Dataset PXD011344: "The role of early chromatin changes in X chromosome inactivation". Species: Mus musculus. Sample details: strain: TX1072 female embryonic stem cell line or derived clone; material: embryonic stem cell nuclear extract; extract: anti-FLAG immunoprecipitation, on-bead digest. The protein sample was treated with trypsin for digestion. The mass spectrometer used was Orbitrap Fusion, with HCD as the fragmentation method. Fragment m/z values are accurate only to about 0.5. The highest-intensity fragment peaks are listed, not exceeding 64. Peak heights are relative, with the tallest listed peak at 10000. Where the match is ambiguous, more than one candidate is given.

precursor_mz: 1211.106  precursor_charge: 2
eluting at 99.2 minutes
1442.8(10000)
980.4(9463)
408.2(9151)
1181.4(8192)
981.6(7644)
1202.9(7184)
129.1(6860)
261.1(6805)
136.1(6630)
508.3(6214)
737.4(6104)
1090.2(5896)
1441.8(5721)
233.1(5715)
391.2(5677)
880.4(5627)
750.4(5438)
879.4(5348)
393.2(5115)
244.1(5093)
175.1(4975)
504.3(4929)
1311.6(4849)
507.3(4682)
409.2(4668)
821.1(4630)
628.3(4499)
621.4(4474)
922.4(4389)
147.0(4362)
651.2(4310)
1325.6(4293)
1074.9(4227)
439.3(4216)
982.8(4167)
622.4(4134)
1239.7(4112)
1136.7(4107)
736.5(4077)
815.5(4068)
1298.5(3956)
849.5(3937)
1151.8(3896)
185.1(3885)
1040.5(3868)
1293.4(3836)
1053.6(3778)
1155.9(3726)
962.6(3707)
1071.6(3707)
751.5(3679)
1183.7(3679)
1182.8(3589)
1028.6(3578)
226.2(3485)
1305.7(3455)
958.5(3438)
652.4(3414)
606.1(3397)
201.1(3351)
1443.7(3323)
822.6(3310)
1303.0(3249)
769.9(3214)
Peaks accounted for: y1+ = 147.0, y3+ = 393.2, y4+ = 508.3, y5+ = 621.4, y6+ = 736.5, y7+ = 849.5, y12+ = 1441.8, b2+ = 244.1, b4+ = 504.3, b5+ = 651.2, b6+ = 750.4, b7+ = 879.4, b8+ = 980.4, y1-H2O+ = 129.1, b2-H2O+ = 226.2, imm Y = 136.1
First choice: KDPYFVETPYGFQLDLDFVK, 0.99
Modified residues: none
Calculated mass: 2420.1940 Da
Cleavages seen: 12 of 19
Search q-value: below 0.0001
Organism: Mus musculus
Precursor neutral mass: 2420.197 Da
Stretches of unproven order: K1-D2, P3-Y4, P9-Q13, F18-V19